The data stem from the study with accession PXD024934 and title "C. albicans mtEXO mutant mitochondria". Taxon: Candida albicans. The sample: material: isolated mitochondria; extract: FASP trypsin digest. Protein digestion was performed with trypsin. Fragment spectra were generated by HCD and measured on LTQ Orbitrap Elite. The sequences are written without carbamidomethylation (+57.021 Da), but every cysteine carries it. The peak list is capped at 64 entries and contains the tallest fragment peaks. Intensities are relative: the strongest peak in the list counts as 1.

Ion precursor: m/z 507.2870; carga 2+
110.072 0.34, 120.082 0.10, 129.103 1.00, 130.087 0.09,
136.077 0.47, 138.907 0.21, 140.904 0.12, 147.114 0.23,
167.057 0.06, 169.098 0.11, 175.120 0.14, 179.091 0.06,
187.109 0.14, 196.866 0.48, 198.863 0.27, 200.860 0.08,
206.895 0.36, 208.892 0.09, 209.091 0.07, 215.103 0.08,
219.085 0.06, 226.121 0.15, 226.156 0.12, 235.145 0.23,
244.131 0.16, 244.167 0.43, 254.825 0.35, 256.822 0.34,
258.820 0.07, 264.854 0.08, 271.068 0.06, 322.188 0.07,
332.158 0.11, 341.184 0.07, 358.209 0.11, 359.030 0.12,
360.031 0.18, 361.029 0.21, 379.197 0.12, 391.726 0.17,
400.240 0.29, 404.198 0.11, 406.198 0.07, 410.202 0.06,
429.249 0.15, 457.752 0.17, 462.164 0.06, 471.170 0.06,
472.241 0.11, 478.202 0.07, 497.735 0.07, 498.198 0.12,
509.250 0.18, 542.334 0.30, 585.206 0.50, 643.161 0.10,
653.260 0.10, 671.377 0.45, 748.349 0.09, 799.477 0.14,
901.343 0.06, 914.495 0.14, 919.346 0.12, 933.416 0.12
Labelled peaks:
129.103,y(1)-H2O
671.377,y(6)
244.167,y(2)
542.334,y(5)
400.240,y(7) 2+
147.114,y(1)
457.752,y(8) 2+
391.726,y(7)-NH3 2+
429.249,y(4)
799.477,y(7)
914.495,y(8)
187.109,a(2)
226.156,y(2)-H2O
358.209,y(3)
472.241,b(4)
130.087,y(1)-NH3
215.103,b(2)
341.184,y(3)-NH3
Best candidate: VDKEIANPK
How sure: very strong
Runners-up: none in contention
Mods: none; Calculated mass: 1012.5553 Da; Matched intensity: 37%; Bonds covered: 8 of 8; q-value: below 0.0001; Protein match: ATP synthase subunit 4 (ATP4, Q59ZE0); Location: 205-213; Order taken from the database: none